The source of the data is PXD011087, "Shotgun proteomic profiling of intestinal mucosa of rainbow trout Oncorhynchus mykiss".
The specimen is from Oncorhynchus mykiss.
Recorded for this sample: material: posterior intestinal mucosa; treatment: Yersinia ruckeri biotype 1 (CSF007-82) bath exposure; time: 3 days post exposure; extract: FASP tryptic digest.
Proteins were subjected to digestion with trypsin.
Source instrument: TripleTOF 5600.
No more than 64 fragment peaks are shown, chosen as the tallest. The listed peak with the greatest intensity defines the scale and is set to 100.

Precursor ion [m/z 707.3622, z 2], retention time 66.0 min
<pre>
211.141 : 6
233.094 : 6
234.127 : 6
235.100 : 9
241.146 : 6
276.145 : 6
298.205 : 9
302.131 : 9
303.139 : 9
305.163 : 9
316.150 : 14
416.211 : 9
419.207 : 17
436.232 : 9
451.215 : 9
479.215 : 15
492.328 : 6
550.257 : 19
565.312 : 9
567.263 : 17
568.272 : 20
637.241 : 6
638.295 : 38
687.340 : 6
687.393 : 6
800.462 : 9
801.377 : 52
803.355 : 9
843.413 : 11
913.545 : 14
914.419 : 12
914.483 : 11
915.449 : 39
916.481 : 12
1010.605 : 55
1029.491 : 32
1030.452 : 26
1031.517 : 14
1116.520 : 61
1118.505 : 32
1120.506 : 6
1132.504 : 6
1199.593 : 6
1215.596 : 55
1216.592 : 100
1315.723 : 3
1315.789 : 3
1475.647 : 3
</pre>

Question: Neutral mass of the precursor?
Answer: Taking the proton mass 1.00728 off the m/z and then multiplying by 2 gives 1412.710 Da.

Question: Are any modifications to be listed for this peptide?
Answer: No, there is none to report.

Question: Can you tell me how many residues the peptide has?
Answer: The peptide is 12 residues long.

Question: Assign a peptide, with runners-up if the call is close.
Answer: {"VVVSDLYAMNFR": "firm, 99%"}

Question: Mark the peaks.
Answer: {"y9+": 1116.52, "y10+": 1215.60, "y6+": 801.38, "y8+": 1029.49, "y9-NH3++": 550.26, "y4+": 567.26, "y3-NH3+": 419.21, "int(SDLY)": 479.22, "int(SDL)": 316.15, "y2-NH3+": 305.16, "y3+": 436.23}

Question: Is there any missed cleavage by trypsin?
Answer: Missed cleavages: none.